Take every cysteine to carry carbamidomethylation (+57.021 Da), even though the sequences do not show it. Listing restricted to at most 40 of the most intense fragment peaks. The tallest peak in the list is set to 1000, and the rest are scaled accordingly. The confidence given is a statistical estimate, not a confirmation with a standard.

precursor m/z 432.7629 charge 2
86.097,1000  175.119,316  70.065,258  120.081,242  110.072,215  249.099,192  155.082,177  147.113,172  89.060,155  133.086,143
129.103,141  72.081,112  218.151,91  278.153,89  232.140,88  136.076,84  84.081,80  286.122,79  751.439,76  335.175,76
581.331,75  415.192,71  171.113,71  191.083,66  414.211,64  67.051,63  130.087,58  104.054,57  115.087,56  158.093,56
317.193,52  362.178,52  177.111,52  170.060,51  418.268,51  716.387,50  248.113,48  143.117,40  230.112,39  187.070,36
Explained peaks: [(147.113, "y1"), (218.151, "y2"), (418.268, "y4"), (581.331, "y5"), (751.439, "y7"), (171.113, "b2"), (129.103, "y1-H2O"), (130.087, "y1-NH3"), (143.117, "a2"), (84.081, "imm. K-NH3"), (86.097, "imm. L/I"), (136.076, "imm. Y")]
First choice: LGIYSLAK
Match confidence: near certain, 99%
PTMs: none
Formula: C41H69N9O11
Monoisotopic mass: 863.5117 Da
Precursor error: -0.5 ppm
Bonds covered: 6 of 7
Protein match: Cytochrome bc1 complex cytochrome b subunit (petB2, A0ABY3ZA91)
Protein positions: 29-36
Observed mass: 863.511 Da
Stretches of unproven order: S5-L6

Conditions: Biological source: Streptomyces rimosus subsp. rimosus. Sample conditions: material: cells. Digested with trypsin. Data were collected on Q Exactive HF. Fragment peaks have been charge-reduced to 1+ wherever their charge could be determined.